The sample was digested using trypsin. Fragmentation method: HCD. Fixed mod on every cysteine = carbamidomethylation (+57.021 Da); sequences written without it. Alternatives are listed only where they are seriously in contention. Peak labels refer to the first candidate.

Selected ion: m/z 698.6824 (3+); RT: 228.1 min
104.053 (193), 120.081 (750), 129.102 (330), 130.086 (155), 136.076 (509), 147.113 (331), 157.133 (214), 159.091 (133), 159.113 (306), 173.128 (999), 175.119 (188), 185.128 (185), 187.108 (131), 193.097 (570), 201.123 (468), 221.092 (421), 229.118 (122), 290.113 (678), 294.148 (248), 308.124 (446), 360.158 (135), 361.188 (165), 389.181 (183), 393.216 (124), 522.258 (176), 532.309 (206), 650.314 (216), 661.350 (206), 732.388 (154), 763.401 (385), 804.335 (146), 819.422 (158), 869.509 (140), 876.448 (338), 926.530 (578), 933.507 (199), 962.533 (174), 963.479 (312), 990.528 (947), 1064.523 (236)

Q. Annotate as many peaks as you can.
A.
104.053	Imm-M
129.102	y1-H2O
130.086	y1-NH3
147.113	y1
173.128	a2
201.123	b2
360.158	internal IDM
532.309	y5
661.350	y6
732.388	y7
804.335	b7
819.422	y8
876.448	y9
963.479	y10
1064.523	y11

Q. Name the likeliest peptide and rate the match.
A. SLEDIDMLLTSGSAEGSLQK
Match confidence: near certain, 99%